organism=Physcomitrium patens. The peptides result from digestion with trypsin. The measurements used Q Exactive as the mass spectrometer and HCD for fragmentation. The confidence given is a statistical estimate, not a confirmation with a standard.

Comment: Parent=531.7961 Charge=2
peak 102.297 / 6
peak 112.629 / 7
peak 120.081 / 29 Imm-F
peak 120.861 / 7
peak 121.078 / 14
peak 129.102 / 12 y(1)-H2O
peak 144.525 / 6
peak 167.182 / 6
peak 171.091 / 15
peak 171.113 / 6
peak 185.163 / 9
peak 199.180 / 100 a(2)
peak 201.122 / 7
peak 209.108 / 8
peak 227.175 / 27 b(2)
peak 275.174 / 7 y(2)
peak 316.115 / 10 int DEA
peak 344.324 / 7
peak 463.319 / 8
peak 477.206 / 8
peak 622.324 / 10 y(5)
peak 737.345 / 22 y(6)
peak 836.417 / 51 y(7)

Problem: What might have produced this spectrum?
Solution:
* LIVDEAFQK (99%)

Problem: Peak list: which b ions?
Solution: b2.